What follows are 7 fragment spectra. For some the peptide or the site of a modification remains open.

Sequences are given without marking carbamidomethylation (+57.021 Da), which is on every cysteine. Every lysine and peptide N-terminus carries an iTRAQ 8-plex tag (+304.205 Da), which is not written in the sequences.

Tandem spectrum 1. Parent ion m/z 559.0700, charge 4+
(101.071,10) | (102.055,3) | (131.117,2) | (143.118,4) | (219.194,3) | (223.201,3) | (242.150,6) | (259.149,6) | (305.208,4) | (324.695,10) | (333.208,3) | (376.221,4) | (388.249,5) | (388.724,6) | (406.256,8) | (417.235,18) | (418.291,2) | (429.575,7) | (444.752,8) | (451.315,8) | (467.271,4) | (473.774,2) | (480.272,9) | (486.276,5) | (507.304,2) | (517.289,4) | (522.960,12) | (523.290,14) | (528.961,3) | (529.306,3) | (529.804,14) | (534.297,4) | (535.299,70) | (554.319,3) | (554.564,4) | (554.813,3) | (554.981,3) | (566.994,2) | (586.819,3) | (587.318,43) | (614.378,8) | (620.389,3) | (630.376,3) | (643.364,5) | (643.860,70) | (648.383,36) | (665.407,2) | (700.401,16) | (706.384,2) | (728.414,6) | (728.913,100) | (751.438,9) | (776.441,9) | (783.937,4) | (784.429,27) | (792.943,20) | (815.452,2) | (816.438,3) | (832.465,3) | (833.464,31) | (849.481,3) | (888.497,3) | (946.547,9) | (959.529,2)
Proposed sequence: TELQGLLDVAHHYK isolated at M+1, 99%
Peak labels: {"451.315": "y(1) +K", "614.378": "y(2) +Y", "751.438": "y(3) +H", "376.221": "y(3)++", "888.497": "y(4) +H", "444.752": "y(4)++", "959.529": "y(5) +A", "480.272": "y(5)++", "529.804": "y(6)++ +V", "587.318": "y(7)++ +D", "643.860": "y(8)++ +L", "429.575": "y(8)+++", "700.401": "y(9)++ +L", "467.271": "y(9)+++", "728.913": "y(10)++ +G", "486.276": "y(10)+++", "792.943": "y(11)++ +Q", "528.961": "y(11)+++", "849.481": "y(12)++ +L", "406.256": "b(1) +T", "535.299": "b(2) +E", "648.383": "b(3) +L", "776.441": "b(4) +Q", "833.464": "b(5) +G", "946.547": "b(6) +L", "783.937": "y(11)-H2O++", "784.429": "y(11)-NH3++", "517.289": "b(2)-H2O", "630.376": "b(3)-H2O", "815.452": "b(5)-H2O", "816.438": "b(5)-NH3", "507.304": "a(2)", "620.389": "a(3)", "554.319": "prec-H2O++++", "554.564": "prec-NH3++++", "242.150": "internal-LQ", "101.071": "Q immonium", "102.055": "E immonium", "554.813": "prec-NH3++++ M+1"}

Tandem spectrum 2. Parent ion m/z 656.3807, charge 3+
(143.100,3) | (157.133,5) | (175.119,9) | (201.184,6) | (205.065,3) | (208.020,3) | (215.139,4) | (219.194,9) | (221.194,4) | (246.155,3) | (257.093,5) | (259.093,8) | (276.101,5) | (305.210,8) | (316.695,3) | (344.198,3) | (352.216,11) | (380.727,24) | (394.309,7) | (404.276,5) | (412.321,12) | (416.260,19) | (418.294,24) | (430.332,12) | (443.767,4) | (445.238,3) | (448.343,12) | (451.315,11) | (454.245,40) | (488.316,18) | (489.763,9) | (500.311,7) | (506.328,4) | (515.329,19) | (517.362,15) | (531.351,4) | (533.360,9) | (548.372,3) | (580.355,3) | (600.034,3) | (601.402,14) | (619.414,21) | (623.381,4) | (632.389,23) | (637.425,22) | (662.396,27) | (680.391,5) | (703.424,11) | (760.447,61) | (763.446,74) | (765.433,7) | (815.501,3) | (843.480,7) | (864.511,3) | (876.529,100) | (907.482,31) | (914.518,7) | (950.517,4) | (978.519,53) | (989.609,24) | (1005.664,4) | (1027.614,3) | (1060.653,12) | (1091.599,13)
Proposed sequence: IVN(+0.98)AGM(+15.99)AIITFVGLAR, 99%
Peak labels: {"175.119": "y(1) +R", "246.155": "y(2) +A", "416.260": "y(4) +GL", "515.329": "y(5) +V", "662.396": "y(6) +F", "763.446": "y(7) +T", "876.529": "y(8) +I", "989.609": "y(9) +I", "1060.653": "y(10) +A", "418.294": "b(1) +I", "517.362": "b(2) +V", "632.389": "b(3) +N(+0.98)", "703.424": "b(4) +A", "760.447": "b(5) +G", "907.482": "b(6) +M(+15.99)", "978.519": "b(7) +A", "1091.599": "b(8) +I", "843.480": "b(6)-CH4SO", "914.518": "b(7)-CH4SO", "205.065": "internal-GM(+15.99)", "215.139": "internal-IT", "276.101": "internal-AGM(+15.99)", "305.210": "tag ion"}

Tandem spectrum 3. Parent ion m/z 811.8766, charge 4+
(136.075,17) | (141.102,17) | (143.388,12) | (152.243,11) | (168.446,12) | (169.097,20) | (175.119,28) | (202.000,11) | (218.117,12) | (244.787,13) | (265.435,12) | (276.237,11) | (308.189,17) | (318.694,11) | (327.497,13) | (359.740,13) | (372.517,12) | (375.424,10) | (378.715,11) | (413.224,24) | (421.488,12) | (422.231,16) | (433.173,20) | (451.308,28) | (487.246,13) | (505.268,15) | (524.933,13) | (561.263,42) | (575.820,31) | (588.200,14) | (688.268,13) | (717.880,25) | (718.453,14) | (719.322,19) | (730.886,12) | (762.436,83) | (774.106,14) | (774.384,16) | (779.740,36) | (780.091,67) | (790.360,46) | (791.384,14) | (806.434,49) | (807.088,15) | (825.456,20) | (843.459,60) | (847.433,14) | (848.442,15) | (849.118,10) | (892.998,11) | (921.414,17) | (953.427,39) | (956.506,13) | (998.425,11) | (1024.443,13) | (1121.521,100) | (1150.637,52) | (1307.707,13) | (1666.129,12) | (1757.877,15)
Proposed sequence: SHNLSPPLPDAS(+79.97)SNSSFPAYANSDLDR isolated at M+1, 25% / SHNLSPPLPDASS(+79.97)NSSFPAYANSDLDR isolated at M+1, 20% / SHNLSPPLPDASSNSS(+79.97)FPAYANSDLDR isolated at M+1, 20% / SHNLSPPLPDASSNS(+79.97)SFPAYANSDLDR isolated at M+1, 20%
Peak labels for the leading candidate: {"175.119": "y(1) +R", "719.322": "y(6)", "790.360": "y(7) +A", "953.427": "y(8) +Y", "1024.443": "y(9) +A", "1121.521": "y(10) +P", "561.263": "y(10)++", "378.715": "b(4)++", "843.459": "b(5) +S", "422.231": "b(5)++", "1150.637": "b(8) +PPL", "575.820": "b(8)++", "998.425": "y(19)-H3PO4++", "825.456": "b(5)-H2O", "413.224": "b(5)-H2O++", "136.075": "Y immonium"}

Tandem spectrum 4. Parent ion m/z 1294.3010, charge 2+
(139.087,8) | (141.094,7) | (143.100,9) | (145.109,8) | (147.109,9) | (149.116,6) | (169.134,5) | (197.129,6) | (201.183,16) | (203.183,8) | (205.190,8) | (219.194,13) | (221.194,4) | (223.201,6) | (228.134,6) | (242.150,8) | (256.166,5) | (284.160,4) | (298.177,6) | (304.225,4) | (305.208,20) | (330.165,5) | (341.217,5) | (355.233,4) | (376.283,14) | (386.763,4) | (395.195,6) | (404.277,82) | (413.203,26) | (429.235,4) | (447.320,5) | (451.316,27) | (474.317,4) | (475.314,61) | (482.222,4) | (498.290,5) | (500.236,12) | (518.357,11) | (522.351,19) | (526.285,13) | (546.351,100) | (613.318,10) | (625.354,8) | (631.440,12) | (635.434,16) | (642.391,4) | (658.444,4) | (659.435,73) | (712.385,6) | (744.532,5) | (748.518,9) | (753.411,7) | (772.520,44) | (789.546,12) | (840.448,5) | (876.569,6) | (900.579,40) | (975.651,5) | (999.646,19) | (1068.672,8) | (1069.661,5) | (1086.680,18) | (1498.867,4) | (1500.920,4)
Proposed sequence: VAALLQVSPVTDIVQILAK isolated at M+1, 99%
Peak labels: {"451.316": "y(1) +K", "522.351": "y(2) +A", "635.434": "y(3) +L", "748.518": "y(4) +I", "876.569": "y(5) +Q", "975.651": "y(6) +V", "1500.920": "y(11)", "404.277": "b(1) +V", "475.314": "b(2) +A", "546.351": "b(3) +A", "659.435": "b(4) +L", "772.520": "b(5) +L", "900.579": "b(6) +Q", "999.646": "b(7) +V", "1086.680": "b(8) +S", "1498.867": "b(12)", "1068.672": "b(8)-H2O", "1069.661": "b(8)-NH3", "376.283": "a(1)", "447.320": "a(2)", "518.357": "a(3)", "631.440": "a(4)", "169.134": "internal-PV-CO", "197.129": "internal-PV", "228.134": "internal-QV", "242.150": "internal-LQ", "256.166": "internal-AAL", "284.160": "internal-VSP", "330.165": "internal-TDI", "341.217": "internal-LQV", "355.233": "internal-LLQ", "413.203": "internal-PVTD", "526.285": "internal-PVTDI", "625.354": "internal-PVTDIV", "305.208": "tag ion"}

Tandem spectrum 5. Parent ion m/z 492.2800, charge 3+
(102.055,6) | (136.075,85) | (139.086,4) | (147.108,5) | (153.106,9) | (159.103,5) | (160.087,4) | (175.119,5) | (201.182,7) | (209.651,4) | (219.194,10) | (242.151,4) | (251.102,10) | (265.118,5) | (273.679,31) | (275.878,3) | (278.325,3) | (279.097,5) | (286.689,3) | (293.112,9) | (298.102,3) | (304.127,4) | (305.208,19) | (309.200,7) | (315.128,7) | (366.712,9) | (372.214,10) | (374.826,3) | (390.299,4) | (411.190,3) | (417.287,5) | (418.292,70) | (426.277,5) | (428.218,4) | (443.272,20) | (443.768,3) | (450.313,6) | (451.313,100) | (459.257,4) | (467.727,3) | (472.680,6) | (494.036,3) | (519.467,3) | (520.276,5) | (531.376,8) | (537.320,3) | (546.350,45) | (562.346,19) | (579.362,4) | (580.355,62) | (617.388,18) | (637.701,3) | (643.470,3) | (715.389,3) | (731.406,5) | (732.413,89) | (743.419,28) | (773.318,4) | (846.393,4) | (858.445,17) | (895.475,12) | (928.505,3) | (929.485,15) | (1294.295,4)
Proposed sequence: LQADYQ(+0.98)K, 99%
Peak labels: {"451.313": "y(1) +K", "580.355": "y(2) +Q(+0.98)", "743.419": "y(3) +Y", "372.214": "y(3)++", "858.445": "y(4) +D", "929.485": "y(5) +A", "418.292": "b(1) +L", "546.350": "b(2) +Q", "617.388": "b(3) +A", "732.413": "b(4) +D", "895.475": "b(5) +Y", "562.346": "y(2)-H2O", "715.389": "b(4)-NH3", "390.299": "a(1)", "251.102": "internal-DY-CO", "265.118": "internal-YQ(+0.98)-CO", "279.097": "internal-DY", "293.112": "internal-YQ(+0.98)", "315.128": "internal-QAD", "136.075": "Y immonium", "305.208": "tag ion"}

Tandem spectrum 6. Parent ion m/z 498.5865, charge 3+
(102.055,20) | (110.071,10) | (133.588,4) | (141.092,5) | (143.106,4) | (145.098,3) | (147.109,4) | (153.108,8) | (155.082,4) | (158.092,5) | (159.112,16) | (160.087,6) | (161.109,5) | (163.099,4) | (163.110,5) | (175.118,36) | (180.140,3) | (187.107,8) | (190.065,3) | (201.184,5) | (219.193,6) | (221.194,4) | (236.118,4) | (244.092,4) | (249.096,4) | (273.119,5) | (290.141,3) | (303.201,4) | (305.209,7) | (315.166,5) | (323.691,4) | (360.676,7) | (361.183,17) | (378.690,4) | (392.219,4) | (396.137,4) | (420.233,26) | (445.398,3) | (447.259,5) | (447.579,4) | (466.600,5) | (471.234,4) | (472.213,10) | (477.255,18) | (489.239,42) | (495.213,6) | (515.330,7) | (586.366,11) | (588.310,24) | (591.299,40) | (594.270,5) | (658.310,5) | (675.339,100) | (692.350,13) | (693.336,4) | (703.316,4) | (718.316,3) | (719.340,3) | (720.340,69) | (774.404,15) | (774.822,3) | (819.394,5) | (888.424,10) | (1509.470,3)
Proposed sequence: N(+0.98)GNEVSVQADR, 99%
Peak labels: {"175.118": "y(1) +R", "290.141": "y(2) +D", "361.183": "y(3) +A", "489.239": "y(4) +Q", "588.310": "y(5) +V", "675.339": "y(6) +S", "774.404": "y(7) +V", "420.233": "b(1) +N(+0.98)", "477.255": "b(2) +G", "591.299": "b(3) +N", "720.340": "b(4) +E", "819.394": "b(5) +V", "158.092": "y(1)-NH3", "273.119": "y(2)-NH3", "471.234": "y(4)-H2O", "472.213": "y(4)-NH3", "236.118": "y(4)-H2O++", "658.310": "y(6)-NH3", "703.316": "b(4)-NH3", "888.424": "b(6)-H2O", "692.350": "a(4)", "159.112": "internal-VS-CO", "187.107": "internal-VS", "244.092": "internal-NE", "315.166": "internal-SVQ", "102.055": "E immonium", "305.209": "tag ion"}

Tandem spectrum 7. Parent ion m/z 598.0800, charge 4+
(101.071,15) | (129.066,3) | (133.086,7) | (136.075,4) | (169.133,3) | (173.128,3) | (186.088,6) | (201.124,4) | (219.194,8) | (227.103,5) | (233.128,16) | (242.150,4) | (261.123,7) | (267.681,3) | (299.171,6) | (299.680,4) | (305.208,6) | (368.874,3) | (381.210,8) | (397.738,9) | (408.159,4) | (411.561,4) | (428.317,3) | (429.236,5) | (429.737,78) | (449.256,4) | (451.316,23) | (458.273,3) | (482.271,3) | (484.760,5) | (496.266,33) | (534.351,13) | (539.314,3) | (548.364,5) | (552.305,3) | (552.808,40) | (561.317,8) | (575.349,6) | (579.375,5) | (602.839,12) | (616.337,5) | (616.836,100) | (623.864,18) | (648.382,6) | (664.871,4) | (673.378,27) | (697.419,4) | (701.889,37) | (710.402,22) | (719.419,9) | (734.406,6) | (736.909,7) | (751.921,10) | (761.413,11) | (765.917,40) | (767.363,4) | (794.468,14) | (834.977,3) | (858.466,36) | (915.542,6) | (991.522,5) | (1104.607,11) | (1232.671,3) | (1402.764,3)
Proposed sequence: RTGDWALQLGQPYM(+15.99)K isolated at M+1, 99%
Peak labels: {"451.316": "y(1) +K", "299.680": "y(2)++ +M(+15.99)", "761.413": "y(3) +Y", "381.210": "y(3)++", "858.466": "y(4) +P", "429.737": "y(4)++", "734.406": "b(4)", "991.522": "b(6) +WA", "496.266": "b(6)++", "1104.607": "b(7) +L", "552.808": "b(7)++", "1232.671": "b(8) +Q", "616.836": "b(8)++", "673.378": "b(9)++ +L", "1402.764": "b(10) +G", "701.889": "b(10)++", "765.917": "b(11)++ +Q", "534.351": "y(2)-CH4SO", "267.681": "y(2)-CH4SO++", "697.419": "y(3)-CH4SO", "794.468": "y(4)-CH4SO", "397.738": "y(4)-CH4SO++", "664.871": "b(9)-NH3++", "186.088": "internal-GQ", "233.128": "internal-PY-CO", "242.150": "internal-LQ", "261.123": "internal-PY", "299.171": "internal-QLG", "408.159": "internal-PYM(+15.99)", "101.071": "Q immonium", "136.075": "Y immonium"}

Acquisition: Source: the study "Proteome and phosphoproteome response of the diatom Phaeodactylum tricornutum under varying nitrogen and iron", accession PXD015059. Organism(s): Phaeodactylum tricornutum. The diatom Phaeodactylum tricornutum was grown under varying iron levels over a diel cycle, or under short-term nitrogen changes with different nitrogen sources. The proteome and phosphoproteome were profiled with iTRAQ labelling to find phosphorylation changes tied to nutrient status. Digestion was done with trypsin. The experiment used LTQ Orbitrap Velos as its mass spectrometer.